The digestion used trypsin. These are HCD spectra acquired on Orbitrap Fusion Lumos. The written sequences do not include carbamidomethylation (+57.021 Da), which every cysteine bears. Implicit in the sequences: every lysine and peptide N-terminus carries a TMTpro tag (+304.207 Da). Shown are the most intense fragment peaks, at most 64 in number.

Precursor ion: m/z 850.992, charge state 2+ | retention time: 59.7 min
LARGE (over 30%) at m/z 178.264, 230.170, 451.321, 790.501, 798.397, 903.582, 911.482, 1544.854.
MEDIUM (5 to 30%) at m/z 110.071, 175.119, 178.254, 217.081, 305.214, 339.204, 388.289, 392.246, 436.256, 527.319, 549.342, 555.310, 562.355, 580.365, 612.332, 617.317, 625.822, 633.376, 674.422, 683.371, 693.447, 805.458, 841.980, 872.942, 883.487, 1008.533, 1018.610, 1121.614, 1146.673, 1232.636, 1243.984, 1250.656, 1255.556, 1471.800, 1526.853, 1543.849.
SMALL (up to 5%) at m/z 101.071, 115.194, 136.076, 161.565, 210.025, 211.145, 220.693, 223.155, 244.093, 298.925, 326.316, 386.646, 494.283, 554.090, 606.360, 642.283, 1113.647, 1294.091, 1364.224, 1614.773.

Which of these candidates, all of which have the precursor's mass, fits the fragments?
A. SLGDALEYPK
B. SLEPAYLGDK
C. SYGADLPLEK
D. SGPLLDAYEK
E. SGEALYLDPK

C = SYGADLPLEK. A count of matched b and y ions gives 4 for A, 3 for B, 16 for C, 5 for D and 3 for E.

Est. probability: 99%
Explained peaks: 136.076 = immonium Y, 211.145 = int LP, 244.093 = int GAD, 305.214 = cleaved tag, 392.246 = b1, 451.321 = y1, 527.319 = a2, 555.310 = b2, 562.355 = y2-H2O, 580.365 = y2, 612.332 = b3, 683.371 = b4, 693.447 = y3, 790.501 = y4, 798.397 = b5, 841.980 = p-H2O^2, 883.487 = a6, 903.582 = y5, 911.482 = b6, 1008.533 = b7, 1018.610 = y6, 1121.614 = b8, 1146.673 = y8, 1250.656 = b9